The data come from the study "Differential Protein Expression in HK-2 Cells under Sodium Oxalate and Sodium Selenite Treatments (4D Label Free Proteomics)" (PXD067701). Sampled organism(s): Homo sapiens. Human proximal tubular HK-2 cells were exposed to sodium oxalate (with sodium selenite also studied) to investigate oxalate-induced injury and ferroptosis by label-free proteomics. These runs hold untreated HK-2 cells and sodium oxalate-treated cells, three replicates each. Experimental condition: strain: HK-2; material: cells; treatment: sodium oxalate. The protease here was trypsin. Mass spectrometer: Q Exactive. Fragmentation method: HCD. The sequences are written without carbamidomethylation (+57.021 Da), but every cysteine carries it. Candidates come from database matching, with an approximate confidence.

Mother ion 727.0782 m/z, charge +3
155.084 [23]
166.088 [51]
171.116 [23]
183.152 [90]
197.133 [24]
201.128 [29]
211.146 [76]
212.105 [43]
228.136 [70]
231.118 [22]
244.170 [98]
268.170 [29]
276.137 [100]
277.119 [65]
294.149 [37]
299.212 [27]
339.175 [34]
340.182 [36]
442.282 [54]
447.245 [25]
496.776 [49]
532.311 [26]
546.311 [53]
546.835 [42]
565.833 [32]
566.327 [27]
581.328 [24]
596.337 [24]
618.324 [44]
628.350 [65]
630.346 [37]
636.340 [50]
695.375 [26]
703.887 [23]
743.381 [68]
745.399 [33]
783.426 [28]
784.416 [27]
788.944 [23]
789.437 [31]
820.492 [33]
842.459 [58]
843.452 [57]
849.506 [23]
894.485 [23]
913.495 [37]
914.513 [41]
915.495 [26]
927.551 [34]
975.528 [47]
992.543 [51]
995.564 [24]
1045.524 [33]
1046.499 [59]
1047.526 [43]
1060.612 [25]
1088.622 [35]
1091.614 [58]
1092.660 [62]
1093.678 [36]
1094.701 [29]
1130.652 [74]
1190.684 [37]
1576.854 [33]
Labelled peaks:
- y1, 166.09
- b2, 197.13
- y2-18, 276.14
- y2-17, 277.12
- y2, 294.15
- b9^2, 496.78
- b10^2, 546.31
- b13-17^2, 695.38
- b13^2, 703.89
- b15^2, 788.94
- b9, 992.54
- y10, 1088.62
- b10, 1091.61
- b11, 1190.68
Best match: VPFIHVGNQVVSELGPIVQF (90%)
Mods: none; Formula: C103H159N25O27; Calculated mass: 2178.1837 Da; Mass error: +13.3 ppm; Backbone bonds with an ion: 8 of 19; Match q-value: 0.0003; Protein: Metaxin-2 (MTX2, O75431); Residues: 72-91; Precursor neutral mass: 2178.213 Da